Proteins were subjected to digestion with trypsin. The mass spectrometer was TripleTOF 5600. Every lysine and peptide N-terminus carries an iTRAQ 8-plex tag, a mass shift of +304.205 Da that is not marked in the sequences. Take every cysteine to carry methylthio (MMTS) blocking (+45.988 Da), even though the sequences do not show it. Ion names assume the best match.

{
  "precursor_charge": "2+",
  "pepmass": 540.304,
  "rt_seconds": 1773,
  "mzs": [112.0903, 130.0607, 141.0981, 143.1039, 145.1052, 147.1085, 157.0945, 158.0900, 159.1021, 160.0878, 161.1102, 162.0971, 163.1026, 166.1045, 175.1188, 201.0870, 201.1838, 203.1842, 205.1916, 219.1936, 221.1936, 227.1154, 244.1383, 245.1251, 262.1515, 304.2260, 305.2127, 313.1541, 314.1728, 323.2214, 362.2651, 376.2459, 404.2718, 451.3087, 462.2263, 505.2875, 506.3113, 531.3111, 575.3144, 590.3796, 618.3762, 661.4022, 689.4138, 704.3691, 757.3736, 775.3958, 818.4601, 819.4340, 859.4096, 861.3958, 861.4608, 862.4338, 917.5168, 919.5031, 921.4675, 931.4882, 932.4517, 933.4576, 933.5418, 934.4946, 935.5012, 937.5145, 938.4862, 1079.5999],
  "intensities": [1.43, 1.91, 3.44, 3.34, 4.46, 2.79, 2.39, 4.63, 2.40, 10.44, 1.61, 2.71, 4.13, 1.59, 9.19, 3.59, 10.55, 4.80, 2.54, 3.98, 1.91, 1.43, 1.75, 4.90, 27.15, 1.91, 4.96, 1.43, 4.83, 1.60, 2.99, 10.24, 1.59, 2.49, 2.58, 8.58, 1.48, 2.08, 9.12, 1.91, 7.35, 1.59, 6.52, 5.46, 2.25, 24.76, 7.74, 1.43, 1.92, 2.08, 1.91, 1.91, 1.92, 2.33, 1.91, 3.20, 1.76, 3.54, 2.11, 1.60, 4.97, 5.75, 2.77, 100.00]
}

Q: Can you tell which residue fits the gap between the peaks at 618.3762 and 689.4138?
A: A difference of 71.0376 is observed; it matches alanine (A), residue mass 71.0371.

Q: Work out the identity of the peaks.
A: 175.1188 y1 +R | 262.1515 y2 +S | 462.2263 y4 +AE | 575.3144 y5 +L | 704.3691 y6 +E | 376.2459 b1 +A | 505.2875 b2 +E | 618.3762 b3 +L | 689.4138 b4 +A | 818.4601 b5 +E | 158.0900 y1-NH3 | 244.1383 y2-H2O | 245.1251 y2-NH3 | 590.3796 a3 | 1079.5999 precursor | 314.1728 internal ELA | 305.2127 whole tag

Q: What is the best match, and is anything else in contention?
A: AELAESR
Match confidence: 95%